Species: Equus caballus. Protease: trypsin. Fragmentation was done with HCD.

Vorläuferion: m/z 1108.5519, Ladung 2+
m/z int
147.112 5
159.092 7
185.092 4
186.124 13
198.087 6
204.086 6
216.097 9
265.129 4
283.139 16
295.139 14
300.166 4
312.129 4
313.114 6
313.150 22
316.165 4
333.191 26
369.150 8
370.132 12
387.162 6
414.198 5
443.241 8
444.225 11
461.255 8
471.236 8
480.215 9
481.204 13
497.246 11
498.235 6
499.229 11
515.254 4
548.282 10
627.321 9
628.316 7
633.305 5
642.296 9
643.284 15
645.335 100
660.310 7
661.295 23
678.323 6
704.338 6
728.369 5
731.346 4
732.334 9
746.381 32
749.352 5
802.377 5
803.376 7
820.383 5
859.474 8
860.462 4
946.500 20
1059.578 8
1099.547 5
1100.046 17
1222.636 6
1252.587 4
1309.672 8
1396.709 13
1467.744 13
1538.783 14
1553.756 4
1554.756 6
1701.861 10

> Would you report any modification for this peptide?
The answer is no.

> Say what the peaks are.
147.11 y(1), 333.19 y(2), 461.26 y(3), 548.28 y(4), 645.34 y(5), 746.38 y(6), 859.47 y(7), 946.50 y(8), 1059.58 y(9), 1222.64 y(10), 1309.67 y(11), 1396.71 y(12), 1467.74 y(13), 1538.78 y(14), 1701.86 y(15), 216.10 b(2), 387.16 b(4), 515.25 b(5), 678.32 b(6), 749.35 b(7), 820.38 b(8), 316.17 y(2)-NH3, 443.24 y(3)-H2O, 444.23 y(3)-NH3, 627.32 y(5)-H2O, 628.32 y(5)-NH3, 728.37 y(6)-H2O, 198.09 b(2)-H2O, 312.13 b(3)-H2O, 313.11 b(3)-NH3, 369.15 b(4)-H2O, 370.13 b(4)-NH3, 497.25 b(5)-H2O, 498.24 b(5)-NH3, 660.31 b(6)-H2O, 661.30 b(6)-NH3, 731.35 b(7)-H2O, 732.33 b(7)-NH3, 802.38 b(8)-H2O, 803.38 b(8)-NH3, 1252.59 b(12)-H2O, 1553.76 b(15)-H2O, 1554.76 b(15)-NH3, 1099.55 prec-H2O 2+, 1100.05 prec-NH3 2+, 185.09 internal PS, 186.12 internal GK, 295.14 internal PSQ-H2O, 300.17 internal NGK, 313.15 internal PSQ, 414.20 internal TPSQ, 499.23 internal PSQW, 159.09 immonium W

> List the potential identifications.
- QSNGKYAASSYLSLTPSQWK	confident

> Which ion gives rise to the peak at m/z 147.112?
You are looking at y(1) at m/z 147.112, which corresponds to the last residue (K), charge 1+.

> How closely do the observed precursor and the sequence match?
The expected m/z is 1108.5527, making the error -0.8 ppm.

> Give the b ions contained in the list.
b2, b4, b5, b6, b7 and b8.

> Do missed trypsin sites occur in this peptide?
Yes: after K5 (1 in all).